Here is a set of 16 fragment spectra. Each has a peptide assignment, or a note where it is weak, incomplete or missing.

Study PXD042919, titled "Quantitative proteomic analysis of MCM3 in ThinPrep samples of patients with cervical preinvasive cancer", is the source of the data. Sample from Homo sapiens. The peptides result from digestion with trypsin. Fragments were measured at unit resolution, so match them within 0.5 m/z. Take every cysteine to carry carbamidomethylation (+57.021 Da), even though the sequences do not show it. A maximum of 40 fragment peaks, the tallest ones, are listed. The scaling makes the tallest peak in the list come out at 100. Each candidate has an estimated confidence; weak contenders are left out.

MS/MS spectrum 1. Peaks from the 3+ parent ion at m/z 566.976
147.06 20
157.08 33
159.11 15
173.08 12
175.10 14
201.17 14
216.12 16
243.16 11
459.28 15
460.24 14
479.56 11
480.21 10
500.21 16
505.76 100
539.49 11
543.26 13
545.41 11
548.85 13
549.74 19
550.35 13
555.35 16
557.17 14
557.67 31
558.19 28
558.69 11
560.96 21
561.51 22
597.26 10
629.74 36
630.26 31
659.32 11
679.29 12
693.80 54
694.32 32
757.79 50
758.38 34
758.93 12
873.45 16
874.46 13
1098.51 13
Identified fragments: 147.06 = y1; 1098.51 = y10; 549.74 = y10^2; 629.74 = y11^2; 693.80 = y12^2; 757.79 = y13^2; 505.76 = y13^3; 216.12 = y2-H2O; 157.08 = a2 or b3^2; 560.96 = parent-H2O^3
Candidates:
#1 AIKKCPVRPPSCASK - 90%
PTMs: only the fixed ones | Calculated monoisotopic mass: 1697.9069 Da | Measured neutral mass: 1697.906 Da

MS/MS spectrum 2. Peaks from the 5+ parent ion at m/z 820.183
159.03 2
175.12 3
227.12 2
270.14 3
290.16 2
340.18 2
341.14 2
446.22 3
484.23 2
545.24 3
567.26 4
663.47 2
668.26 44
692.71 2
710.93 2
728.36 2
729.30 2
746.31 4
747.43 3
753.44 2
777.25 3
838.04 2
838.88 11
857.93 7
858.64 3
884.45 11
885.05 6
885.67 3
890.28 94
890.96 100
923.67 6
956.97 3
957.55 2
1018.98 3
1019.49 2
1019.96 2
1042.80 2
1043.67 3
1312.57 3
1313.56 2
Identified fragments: 175.12 = y1; 753.44 = y6; 838.88 = y23^3; 857.93 = y24^3; 890.28 = y25^3; 956.97 = y27^3; 1042.80 = y30^3; 446.22 = b3; 545.24 = b4; 746.31 = b6; 728.36 = b6-H2O; 729.30 = b6-NH3; 1312.57 = b12-H2O; 290.16 = a2; 884.45 = y25-H2O^3 or y25-NH3^3
Candidates:
#1 WMQVSNPEAGETVPGGQAQTGASTESGRQEWSSTHPRR - 90%
PTMs: none | Calculated monoisotopic mass: 4095.8842 Da | Measured neutral mass: 4095.879 Da

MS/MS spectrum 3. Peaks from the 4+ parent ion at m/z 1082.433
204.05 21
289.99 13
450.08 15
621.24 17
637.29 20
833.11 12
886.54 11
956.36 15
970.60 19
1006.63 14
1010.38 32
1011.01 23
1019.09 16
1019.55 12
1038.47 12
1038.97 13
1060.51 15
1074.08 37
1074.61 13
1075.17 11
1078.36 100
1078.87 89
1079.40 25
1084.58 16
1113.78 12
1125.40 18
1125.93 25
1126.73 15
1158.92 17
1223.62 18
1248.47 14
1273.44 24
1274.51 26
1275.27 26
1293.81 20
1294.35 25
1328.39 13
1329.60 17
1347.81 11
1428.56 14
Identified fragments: 621.24 = y6; 1273.44 = y12; 637.29 = y12^2; 1248.47 = y22^2; 1328.39 = y23^2; 1428.56 = y26^2; 1125.40 = y30^3; 1274.51 = y35^3; 289.99 = b2; 450.08 = b3; 1019.09 = b27^3; 1113.78 = b30^3
Candidates:
#1 CECGPGGHVTCQEGAACGPHEECRLEDGVQACHATGCGR - 90%
PTMs: only the fixed ones | Calculated monoisotopic mass: 4325.7031 Da | Measured neutral mass: 4325.703 Da

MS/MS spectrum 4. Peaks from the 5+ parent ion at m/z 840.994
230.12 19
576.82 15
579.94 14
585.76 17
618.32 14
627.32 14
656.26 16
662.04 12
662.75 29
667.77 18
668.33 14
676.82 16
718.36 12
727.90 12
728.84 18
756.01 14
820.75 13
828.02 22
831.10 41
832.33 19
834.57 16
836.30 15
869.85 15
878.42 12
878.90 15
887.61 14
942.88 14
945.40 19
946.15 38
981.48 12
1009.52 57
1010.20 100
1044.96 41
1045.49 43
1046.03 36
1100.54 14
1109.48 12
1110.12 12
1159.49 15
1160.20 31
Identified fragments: 831.10 = y15^2; 945.40 = y17^2; 1009.52 = y19^2; 1045.49 = y20^2; 1109.48 = y21^2; 1159.49 = y22^2; 576.82 = b10^2; 627.32 = b11^2; 676.82 = b12^2; 756.01 = b14^2; 828.02 = b16^2; 878.90 = b17^2; 942.88 = b18^2; 728.84 = b21^3; 230.12 = a2
Candidates:
#1 EQDRAHQTGETVTGSGTQTQAGATQTVEQDSSHQTGRTSK - 90%
PTMs: none | Calculated monoisotopic mass: 4199.9300 Da | Measured neutral mass: 4199.934 Da

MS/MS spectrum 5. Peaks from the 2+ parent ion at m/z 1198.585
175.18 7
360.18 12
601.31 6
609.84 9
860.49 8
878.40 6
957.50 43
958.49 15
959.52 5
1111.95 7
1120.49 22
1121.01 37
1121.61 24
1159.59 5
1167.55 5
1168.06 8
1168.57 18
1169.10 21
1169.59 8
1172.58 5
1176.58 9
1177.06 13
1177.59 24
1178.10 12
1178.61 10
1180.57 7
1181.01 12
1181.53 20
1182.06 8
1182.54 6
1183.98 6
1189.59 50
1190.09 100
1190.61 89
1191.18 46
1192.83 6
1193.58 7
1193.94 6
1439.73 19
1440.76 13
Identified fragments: 175.18 = y1; 878.40 = y10; 1439.73 = y14; 601.31 = b5; 957.50 = b9; 860.49 = y10-H2O; 1189.59 = parent-H2O^2; 958.49 = b9 M+1; 1440.76 = y14 M+1
Candidates:
#1 MIRAESGPDLRYEVTSGGGGTSR - 60%
#2 another sequence or form - 40%
Measured neutral mass: 2395.155 Da

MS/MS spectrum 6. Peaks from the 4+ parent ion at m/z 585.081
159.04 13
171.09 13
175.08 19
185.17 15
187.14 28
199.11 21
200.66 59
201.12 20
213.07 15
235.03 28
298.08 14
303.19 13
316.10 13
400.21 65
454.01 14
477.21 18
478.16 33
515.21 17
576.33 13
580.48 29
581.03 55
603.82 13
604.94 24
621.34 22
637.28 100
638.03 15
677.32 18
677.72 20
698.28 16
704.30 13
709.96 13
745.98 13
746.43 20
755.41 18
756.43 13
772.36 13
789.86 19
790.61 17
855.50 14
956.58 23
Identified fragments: 175.08 = y1; 303.19 = y2; 400.21 = y3; 200.66 = y3^2; 515.21 = y4; 855.50 = y8; 956.58 = y9; 603.82 = y11^2; 604.94 = y16^3; 637.28 = y17^3; 316.10 = b3; 199.11 = b2-H2O; 298.08 = b3-H2O; 789.86 = b15-H2O^2
Candidates:
#1 ESVLPHLQVQHLTGGLIDPKR - 99%
PTMs: none | Calculated monoisotopic mass: 2336.2965 Da | Measured neutral mass: 2336.295 Da

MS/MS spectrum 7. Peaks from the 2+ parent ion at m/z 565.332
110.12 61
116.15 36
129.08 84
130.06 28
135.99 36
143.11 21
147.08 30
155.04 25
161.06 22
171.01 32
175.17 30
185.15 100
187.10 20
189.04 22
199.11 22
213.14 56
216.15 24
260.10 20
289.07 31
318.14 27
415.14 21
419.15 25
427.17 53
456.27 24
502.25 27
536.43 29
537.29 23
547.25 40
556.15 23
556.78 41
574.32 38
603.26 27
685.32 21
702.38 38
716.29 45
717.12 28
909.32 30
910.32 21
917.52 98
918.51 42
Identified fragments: 147.08 = y1; 574.32 = y6; 702.38 = y7; 917.52 = y9; 213.14 = b2; 129.08 = y1-H2O; 415.14 = y4-NH3; 685.32 = y7-NH3; 185.15 = a2; 556.78 = parent-H2O^2; 918.51 = y9 M+1
Candidates:
#1 VLSQQAASVVK - 85%
#2 another sequence or form - 15%
PTMs: none | Calculated monoisotopic mass: 1128.6503 Da | Measured neutral mass: 1128.649 Da

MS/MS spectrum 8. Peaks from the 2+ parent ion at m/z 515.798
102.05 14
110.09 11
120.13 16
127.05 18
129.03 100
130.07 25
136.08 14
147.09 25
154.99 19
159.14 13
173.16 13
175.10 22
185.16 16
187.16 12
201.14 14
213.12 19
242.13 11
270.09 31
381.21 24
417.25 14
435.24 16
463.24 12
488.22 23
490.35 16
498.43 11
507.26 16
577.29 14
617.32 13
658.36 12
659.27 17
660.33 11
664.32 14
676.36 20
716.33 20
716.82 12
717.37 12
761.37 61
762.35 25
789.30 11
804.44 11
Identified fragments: none
Candidates: no peptide assigned
Measured neutral mass: 1029.581 Da

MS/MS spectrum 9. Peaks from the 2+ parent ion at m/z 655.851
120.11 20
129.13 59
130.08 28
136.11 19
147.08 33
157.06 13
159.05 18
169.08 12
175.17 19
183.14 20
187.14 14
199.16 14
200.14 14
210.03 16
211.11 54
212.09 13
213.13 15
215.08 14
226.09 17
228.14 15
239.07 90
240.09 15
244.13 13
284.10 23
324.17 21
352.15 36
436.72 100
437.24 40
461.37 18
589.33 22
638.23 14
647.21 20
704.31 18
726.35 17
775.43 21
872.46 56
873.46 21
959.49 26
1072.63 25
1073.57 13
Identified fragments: 175.17 = y1; 589.33 = y6; 775.43 = y7; 959.49 = y9; 1072.63 = y10; 239.07 = b2; 352.15 = b3; 157.06 = y1-H2O; 215.08 = y2-NH3; 704.31 = b6-H2O; 211.11 = a2; 324.17 = a3; 461.37 = y5 or b8^2; 159.05 = W immonium; 1073.57 = y10 M+1
Candidates:
#1 THLPSWKAGTGR - 90%
PTMs: none | Calculated monoisotopic mass: 1309.6891 Da | Measured neutral mass: 1309.687 Da

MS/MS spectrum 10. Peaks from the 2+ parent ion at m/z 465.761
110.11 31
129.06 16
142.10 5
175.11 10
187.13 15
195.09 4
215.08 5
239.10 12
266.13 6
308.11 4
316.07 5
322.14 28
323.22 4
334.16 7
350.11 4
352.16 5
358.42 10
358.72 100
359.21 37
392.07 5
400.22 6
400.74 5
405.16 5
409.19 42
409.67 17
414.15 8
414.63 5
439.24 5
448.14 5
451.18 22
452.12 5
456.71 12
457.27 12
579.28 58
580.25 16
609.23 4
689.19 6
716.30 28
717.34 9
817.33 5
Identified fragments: 175.11 = y1; 322.14 = y2; 451.18 = y3; 579.28 = y4; 716.30 = y5; 358.72 = y5^2; 817.33 = y6; 409.19 = y6^2; 215.08 = b2; 352.16 = b3; 609.23 = b5; 334.16 = b3-H2O; 187.13 = a2; 456.71 = parent-H2O^2; 110.11 = H immonium; 452.12 = y3 M+1; 580.25 = y4 M+1; 717.34 = y5 M+1
Candidates:
#1 LTHKEFR - 95%
PTMs: none | Calculated monoisotopic mass: 929.5083 Da | Measured neutral mass: 929.507 Da

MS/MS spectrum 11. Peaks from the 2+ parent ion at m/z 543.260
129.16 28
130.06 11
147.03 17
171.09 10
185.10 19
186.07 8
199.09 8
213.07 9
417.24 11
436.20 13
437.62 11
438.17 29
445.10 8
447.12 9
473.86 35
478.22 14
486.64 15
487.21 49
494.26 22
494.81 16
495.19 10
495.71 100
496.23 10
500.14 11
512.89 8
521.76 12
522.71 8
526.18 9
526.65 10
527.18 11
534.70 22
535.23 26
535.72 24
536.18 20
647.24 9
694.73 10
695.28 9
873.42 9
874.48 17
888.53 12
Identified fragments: none
Candidates: unknown
Measured neutral mass: 1084.505 Da

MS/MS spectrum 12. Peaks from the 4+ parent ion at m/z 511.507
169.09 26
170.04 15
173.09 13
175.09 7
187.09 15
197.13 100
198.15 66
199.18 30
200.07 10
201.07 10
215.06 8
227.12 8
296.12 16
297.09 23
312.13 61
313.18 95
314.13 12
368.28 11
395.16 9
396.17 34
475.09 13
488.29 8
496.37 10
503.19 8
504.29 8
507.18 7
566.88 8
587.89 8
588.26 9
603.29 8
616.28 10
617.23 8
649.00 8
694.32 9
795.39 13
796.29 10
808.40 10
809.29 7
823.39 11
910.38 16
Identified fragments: none
Candidates: no peptide assigned
Measured neutral mass: 2041.999 Da

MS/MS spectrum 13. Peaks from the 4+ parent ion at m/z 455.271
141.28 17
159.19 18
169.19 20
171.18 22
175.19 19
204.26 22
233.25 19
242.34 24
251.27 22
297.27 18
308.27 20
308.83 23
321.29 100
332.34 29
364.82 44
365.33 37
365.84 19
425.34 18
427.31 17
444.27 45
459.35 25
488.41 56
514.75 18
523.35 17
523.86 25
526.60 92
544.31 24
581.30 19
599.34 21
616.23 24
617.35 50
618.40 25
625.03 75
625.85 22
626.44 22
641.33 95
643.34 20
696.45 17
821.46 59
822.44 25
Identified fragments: 204.26 = y2; 332.34 = y3; 488.41 = y5; 617.35 = y6; 821.46 = y8; 641.33 = y12^2; 526.60 = y15^3; 242.34 = b2; 599.34 = y6-H2O; 321.29 = b3-H2O; 618.40 = y6 M+1; 822.44 = y8 M+1
Candidates:
#1 LKPAQKAFIGFEGVKGK - 90%
PTMs: none | Calculated monoisotopic mass: 1817.0563 Da | Measured neutral mass: 1817.055 Da

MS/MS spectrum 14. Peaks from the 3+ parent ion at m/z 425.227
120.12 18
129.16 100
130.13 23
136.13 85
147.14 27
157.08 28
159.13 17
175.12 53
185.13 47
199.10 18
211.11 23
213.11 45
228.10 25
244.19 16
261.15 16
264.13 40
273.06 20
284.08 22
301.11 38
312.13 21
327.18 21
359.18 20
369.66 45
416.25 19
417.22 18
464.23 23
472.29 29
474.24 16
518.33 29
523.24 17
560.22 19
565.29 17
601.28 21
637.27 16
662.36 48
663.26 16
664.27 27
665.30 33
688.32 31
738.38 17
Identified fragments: 175.12 = y1; 565.29 = y4; 662.36 = y5; 301.11 = b2; 157.08 = y1-H2O; 273.06 = a2; 136.13 = Y immonium; 663.26 = y5 M+1
Candidates:
#1 YHPDVPYVKR - 75%
#2 another sequence or form - 25%
Measured neutral mass: 1272.659 Da

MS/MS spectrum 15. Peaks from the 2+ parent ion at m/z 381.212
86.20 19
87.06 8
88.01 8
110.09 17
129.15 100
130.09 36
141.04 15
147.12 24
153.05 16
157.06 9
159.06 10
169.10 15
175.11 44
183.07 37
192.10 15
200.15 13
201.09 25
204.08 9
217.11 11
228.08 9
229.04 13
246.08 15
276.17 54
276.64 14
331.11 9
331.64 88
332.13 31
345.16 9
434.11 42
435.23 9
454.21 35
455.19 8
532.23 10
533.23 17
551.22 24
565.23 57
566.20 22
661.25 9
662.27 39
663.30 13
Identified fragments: none
Candidates: no reliable match
Measured neutral mass: 760.409 Da

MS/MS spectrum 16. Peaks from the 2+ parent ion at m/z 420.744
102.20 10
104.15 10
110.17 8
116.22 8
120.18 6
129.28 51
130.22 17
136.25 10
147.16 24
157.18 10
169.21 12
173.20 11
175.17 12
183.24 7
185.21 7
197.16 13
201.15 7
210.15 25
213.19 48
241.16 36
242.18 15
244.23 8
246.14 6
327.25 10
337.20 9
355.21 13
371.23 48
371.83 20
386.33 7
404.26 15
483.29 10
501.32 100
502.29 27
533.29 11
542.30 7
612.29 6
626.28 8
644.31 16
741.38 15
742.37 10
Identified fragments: 147.16 = y1; 244.23 = y2; 201.15 = b2; 129.28 = y1-H2O; 183.24 = b2-H2O; 173.20 = a2
Candidates:
#1 LSVEAPPK - 30%
#2 another sequence or form - 70%
Measured neutral mass: 839.473 Da